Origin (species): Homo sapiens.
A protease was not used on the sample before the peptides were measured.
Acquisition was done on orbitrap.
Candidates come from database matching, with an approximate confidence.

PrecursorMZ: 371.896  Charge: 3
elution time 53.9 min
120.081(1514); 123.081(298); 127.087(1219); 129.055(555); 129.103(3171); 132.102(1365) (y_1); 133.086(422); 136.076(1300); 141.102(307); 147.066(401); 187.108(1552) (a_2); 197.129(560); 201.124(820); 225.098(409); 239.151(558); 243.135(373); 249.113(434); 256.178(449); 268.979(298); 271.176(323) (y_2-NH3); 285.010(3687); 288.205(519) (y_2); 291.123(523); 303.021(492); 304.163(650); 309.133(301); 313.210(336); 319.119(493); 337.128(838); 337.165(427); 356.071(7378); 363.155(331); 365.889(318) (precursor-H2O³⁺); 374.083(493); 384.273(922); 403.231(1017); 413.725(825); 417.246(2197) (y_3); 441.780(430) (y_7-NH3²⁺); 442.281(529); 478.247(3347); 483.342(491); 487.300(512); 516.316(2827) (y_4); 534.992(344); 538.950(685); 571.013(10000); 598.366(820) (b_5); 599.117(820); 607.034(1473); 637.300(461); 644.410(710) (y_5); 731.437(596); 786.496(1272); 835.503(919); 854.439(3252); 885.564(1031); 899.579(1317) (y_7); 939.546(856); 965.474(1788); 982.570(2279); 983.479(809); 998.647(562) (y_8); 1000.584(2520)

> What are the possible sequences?
1. DVRVKVERL: almost certain, 99%

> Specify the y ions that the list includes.
y1, y2, y3, y4, y5, y7 and y8.

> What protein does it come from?
Zinc finger and BTB domain-containing protein 44 (ZBTB44, Q8NCP5), residues 286 to 294.

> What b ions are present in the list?
b5.